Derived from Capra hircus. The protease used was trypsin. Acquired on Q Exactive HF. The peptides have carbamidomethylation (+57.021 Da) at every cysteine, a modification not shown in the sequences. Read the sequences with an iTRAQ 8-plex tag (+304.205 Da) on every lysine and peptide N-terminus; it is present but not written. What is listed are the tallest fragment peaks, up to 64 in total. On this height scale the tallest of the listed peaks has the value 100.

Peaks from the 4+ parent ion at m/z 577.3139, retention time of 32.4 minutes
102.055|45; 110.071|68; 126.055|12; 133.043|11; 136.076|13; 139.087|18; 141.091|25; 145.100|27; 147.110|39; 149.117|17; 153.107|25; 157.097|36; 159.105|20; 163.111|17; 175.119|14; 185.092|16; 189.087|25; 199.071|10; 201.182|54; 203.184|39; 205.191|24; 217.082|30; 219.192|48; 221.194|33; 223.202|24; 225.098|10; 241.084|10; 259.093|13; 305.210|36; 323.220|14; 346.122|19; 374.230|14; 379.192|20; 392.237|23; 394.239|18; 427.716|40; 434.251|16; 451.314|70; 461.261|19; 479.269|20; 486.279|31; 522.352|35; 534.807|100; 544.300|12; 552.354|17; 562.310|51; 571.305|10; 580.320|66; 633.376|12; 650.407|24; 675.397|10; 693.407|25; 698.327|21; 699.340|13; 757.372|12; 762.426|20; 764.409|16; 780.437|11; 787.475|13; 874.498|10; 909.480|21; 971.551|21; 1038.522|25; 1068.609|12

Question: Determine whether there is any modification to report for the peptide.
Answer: None.

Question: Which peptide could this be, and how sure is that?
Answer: SSTISEELSPPSHQAK (99%)

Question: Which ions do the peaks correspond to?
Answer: {"y7++": 534.807, "y1": 451.314, "imm(H)": 110.071, "b3": 580.320, "b3-H2O": 562.310, "imm(E)": 102.055, "int(SP-CO)": 157.097, "tag ion": 305.210, "y2": 522.352, "y6++": 486.279, "int(SE)": 217.082, "b7": 1038.522, "b4": 693.407, "int(ST)": 189.087, "y3": 650.407, "b1": 392.237, "b6": 909.480, "y6": 971.551, "b5-H2O": 762.426, "b2": 479.269, "b2-H2O": 461.261, "int(SEE)": 346.122, "y4++": 394.239, "int(SP)": 185.092, "int(EE)": 259.093, "y4": 787.475, "y3-NH3": 633.376, "y7": 1068.609, "b5": 780.437, "int(SE-H2O)": 199.071, "b4-H2O": 675.397, "int(SH)": 225.098, "y5": 874.498}

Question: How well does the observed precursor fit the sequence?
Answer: Against the calculated m/z of 577.3167, the error is -4.8 ppm.

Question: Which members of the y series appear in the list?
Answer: y1, y2, y3, y4, y5, y6 and y7.